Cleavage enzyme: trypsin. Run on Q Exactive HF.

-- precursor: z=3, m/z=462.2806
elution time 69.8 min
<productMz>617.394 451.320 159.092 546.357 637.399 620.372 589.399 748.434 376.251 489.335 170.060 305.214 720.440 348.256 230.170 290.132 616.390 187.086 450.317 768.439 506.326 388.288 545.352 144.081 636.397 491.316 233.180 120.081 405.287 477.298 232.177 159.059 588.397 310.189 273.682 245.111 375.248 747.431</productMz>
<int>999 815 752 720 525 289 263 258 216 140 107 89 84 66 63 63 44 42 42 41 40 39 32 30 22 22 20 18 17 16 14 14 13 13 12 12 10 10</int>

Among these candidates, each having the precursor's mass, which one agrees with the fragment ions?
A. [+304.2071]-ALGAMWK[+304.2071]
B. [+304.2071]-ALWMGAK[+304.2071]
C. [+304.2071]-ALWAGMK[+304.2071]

Option A, [+304.2071]-ALGAMWK[+304.2071]. In terms of matched b and y ions, the counts are 8 for A, 3 for B and 3 for C.

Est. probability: 0.99
Fragment annotation: 617.394 (b4) | 451.320 (y1) | 159.092 (imm. W) | 546.357 (b3) | 637.399 (y2) | 620.372 (y2-NH3) | 589.399 (a4) | 748.434 (b5) | 376.251 (b1) | 489.335 (b2) | 305.214 (intact tag) | 720.440 (a5) | 348.256 (a1) | 768.439 (y3)